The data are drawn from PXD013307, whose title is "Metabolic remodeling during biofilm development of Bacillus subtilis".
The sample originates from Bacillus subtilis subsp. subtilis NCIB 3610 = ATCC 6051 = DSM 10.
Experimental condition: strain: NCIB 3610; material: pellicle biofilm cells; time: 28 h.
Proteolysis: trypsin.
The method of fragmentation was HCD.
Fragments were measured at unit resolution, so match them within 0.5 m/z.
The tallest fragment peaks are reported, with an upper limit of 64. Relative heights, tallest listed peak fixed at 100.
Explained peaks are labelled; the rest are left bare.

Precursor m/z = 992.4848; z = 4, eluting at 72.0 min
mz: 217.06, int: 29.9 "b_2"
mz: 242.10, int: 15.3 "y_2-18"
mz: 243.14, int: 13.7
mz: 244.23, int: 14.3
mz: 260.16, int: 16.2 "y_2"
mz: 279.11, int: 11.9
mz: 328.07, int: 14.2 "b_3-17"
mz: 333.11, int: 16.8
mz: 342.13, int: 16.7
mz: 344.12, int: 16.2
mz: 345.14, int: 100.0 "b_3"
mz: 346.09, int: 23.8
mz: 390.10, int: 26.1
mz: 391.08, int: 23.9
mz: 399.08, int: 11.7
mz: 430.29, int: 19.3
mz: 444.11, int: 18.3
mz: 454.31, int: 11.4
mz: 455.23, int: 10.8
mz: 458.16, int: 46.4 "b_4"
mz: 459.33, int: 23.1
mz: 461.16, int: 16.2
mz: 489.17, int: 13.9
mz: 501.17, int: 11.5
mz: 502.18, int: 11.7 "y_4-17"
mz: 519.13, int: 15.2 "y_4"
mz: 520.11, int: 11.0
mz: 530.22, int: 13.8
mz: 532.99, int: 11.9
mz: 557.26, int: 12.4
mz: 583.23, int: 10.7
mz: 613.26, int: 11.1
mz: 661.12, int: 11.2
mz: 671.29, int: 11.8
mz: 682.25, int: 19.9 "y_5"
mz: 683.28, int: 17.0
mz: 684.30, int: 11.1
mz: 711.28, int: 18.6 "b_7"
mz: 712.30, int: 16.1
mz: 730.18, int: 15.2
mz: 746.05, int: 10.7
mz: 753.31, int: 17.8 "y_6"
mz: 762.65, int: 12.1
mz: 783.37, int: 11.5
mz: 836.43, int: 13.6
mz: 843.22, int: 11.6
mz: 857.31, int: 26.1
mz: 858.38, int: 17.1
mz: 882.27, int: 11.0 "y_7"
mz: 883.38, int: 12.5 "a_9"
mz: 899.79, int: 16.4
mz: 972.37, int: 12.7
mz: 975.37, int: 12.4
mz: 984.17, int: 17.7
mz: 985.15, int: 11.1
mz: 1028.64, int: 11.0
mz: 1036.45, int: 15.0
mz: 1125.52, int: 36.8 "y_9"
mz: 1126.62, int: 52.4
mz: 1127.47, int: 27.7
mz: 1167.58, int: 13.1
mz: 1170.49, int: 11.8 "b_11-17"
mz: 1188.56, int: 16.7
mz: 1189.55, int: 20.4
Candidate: SEQLPGVAEEFLETDAPVFWAQQGLVNEEAYQMLK
ID confidence: good
Competing matches: n/a
Modifications: none; Formula: C179H268N42O58S; Intensity explained: 33%; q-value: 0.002; Protein's organism: Bacillus subtilis; Order not fixed by the main ion series: S1-E2, P5-V7, A8-V26, N27-E28, Q32-M33, L34-K35